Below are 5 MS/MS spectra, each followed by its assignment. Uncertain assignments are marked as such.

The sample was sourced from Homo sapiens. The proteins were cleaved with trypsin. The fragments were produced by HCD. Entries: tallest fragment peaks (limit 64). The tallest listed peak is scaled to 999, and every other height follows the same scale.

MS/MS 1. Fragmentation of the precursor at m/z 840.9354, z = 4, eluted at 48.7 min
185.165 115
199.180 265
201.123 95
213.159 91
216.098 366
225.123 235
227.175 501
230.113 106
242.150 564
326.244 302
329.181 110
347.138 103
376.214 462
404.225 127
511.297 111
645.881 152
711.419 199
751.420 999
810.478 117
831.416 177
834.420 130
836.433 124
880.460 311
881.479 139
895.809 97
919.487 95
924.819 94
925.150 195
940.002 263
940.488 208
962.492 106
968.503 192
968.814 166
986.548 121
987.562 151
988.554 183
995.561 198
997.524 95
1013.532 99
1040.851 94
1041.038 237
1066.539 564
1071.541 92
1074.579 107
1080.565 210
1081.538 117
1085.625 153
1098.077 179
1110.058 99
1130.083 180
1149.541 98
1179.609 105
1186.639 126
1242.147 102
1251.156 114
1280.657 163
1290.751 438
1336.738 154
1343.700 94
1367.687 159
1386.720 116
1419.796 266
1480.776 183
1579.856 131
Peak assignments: y3 (404.23), y6 (751.42), y6^2+ (376.21), y7 (880.46), y8 (1066.54), y9 (1179.61), y10 (1280.66), y11 (1367.69), y12 (1480.78), y13 (1579.86), y18^2+ (1080.57), y19^2+ (1130.08), y20^2+ (1186.64), y23^3+ (895.81), y24^2+ (1386.72), y24^3+ (924.82), y25^3+ (968.50), b2 (242.15), b3 (329.18), y21-17^2+ (1242.15), b2-17 (225.12), prec-17^4+ (836.43), LV-28 internal (185.17), LS internal (201.12), LV internal (213.16), QS internal (216.10), TQ internal (230.11), SQM internal (347.14), y24^3+ isotope (925.15)
Best candidate: LQSQMSGQQLVEQSHVVLSTLWEPHITQR at M+1
Confidence: 60%
Competing matches: LQSQMSGQQ(deam)LVEQSHVVLSTLWEPHITQR (20%); another sequence or form (20%)
Observed mass: 3359.712 Da (M+1 peak)

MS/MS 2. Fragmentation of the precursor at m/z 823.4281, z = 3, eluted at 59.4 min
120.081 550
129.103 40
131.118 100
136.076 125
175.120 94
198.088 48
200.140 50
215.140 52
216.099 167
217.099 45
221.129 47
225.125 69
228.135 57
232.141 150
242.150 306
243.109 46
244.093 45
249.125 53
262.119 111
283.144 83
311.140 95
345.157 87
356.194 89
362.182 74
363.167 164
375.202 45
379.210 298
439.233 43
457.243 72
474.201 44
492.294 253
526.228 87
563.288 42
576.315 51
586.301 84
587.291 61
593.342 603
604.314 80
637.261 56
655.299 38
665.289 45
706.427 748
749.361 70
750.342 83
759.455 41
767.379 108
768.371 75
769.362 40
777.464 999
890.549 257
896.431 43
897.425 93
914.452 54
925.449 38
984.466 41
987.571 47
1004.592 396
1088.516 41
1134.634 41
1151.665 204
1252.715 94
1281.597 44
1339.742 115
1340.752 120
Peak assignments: y1 (175.12), y2 (232.14), y3 (379.21), y4 (492.29), y5 (593.34), y6 (706.43), y7 (777.46), y8 (890.55), y9 (1004.59), y10 (1151.67), y11 (1252.72), y12 (1339.74), b2 (242.15), b3 (356.19), b4 (457.24), b5 (604.31), b6 (767.38), b7 (914.45), y3-17 (362.18), y5-17 (576.32), y7-18 (759.46), y9-17 (987.57), y10-17 (1134.63), b2-17 (225.13), b4-18 (439.23), b5-18 (586.30), b6-18 (749.36), b6-17 (750.34), b7-18 (896.43), b7-17 (897.43), NT-18 internal (198.09), NL-28 internal (200.14), LT internal (215.14), NT internal (216.10), TF-28 internal (221.13), NL internal (228.14), QN internal (243.11), TF internal (249.13), FN internal (262.12), FY-28 internal (283.14), FY internal (311.14), NTF-18 internal (345.16), NTF internal (363.17), FNL internal (375.20), NTFY internal (526.23), Imm-F (120.08), Imm-Y (136.08), y12 isotope (1340.75)
Best candidate: LQNTFYFSQSTFNLALTIFGR
Confidence: 99%
Modifications: none | Calculated mass: 2467.2536 Da | Observed mass: 2467.262 Da

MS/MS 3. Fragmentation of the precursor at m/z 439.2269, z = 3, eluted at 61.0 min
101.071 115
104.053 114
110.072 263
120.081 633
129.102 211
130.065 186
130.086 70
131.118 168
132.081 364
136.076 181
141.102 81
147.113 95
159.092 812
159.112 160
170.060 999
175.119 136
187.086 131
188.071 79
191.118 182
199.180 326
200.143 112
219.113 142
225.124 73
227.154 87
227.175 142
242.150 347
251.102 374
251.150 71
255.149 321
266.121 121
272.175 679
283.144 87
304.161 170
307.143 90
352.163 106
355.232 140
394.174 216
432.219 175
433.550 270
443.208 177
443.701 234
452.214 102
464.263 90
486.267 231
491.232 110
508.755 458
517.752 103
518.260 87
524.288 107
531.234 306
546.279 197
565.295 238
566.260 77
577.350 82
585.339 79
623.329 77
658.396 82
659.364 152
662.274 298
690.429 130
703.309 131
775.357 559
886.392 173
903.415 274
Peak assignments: y1 (147.11), y2 (307.14), y3 (394.17), y4 (531.23), y4^2+ (266.12), y5 (662.27), y6 (775.36), y7 (903.42), y7^2+ (452.21), y8^2+ (508.76), y9^2+ (565.30), y1-18 (129.10), y1-17 (130.09), y7-17 (886.39), y7-18^2+ (443.21), y7-17^2+ (443.70), b4-17 (524.29), a2 (272.18), prec-17^3+ (433.55), IL-28 internal (199.18), IL internal (227.18), LQ internal (242.15), ILQ internal (355.23), Imm-Q (101.07), Imm-M (104.05), Imm-H (110.07), Imm-W (159.09)
Best candidate: WILQLMHSC(cam)K
Confidence: 99%
Modifications: carbamidomethylation on C9 | Calculated mass: 1314.6577 Da | Observed mass: 1314.659 Da

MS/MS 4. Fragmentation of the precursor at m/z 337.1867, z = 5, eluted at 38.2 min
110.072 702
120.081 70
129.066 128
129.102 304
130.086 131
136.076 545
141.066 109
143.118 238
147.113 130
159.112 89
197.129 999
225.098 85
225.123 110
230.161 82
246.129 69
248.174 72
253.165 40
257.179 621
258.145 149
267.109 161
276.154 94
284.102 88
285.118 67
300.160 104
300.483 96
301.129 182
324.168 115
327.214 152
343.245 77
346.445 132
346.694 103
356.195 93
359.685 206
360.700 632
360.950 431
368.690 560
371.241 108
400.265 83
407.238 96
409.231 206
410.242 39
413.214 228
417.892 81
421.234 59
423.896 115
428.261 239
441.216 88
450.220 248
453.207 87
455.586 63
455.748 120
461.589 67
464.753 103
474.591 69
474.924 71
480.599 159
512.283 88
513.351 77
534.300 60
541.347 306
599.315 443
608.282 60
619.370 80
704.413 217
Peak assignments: y1 (147.11), y2 (276.15), y3 (413.21), y4 (512.28), y5 (599.32), y5^2+ (300.16), y6^2+ (368.69), y6^3+ (246.13), y7^2+ (450.22), y7^3+ (300.48), b11^3+ (423.90), y1-18 (129.10), y1-17 (130.09), y2-18 (258.15), y6-18^2+ (359.69), y7-18^2+ (441.22), HSV internal (324.17), SVHQ(deam) internal (453.21), Imm-H (110.07), Imm-Y (136.08)
Best candidate: VLVKVDEYHSVHQ(deam)K
Confidence: 90%
Modifications: deamidation on Q13 | Calculated mass: 1680.8835 Da | Observed mass: 1680.897 Da

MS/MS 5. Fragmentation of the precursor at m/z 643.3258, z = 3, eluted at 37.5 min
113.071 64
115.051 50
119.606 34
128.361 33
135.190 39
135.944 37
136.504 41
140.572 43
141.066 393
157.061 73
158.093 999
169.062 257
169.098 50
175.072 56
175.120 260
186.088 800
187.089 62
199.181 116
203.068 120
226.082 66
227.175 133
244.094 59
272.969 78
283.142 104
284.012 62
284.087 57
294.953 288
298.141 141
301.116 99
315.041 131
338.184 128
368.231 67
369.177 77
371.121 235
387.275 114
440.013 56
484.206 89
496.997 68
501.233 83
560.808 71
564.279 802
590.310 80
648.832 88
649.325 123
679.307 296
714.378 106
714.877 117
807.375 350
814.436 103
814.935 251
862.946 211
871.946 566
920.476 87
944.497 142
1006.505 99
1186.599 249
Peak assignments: y1 (175.12), y3 (387.28), y7 (944.50), y9 (1186.60), y11^2+ (714.38), y13^2+ (814.44), y14^2+ (871.95), b2 (186.09), b3 (301.12), b5 (501.23), y10-18^2+ (648.83), y10-17^2+ (649.33), y14-18^2+ (862.95), b2-17 (169.06), b3-17 (284.09), b4-17 (371.12), b5-17 (484.21), a2 (158.09), DS-28 internal (175.07), LI-28 internal (199.18), DS internal (203.07), LI internal (227.18), b2 isotope (187.09), y11^2+ isotope (714.88)
Best candidate: NADSLIQNQHYQEVIR
Confidence: 90%
Modifications: none | Calculated mass: 1926.9548 Da | Observed mass: 1926.956 Da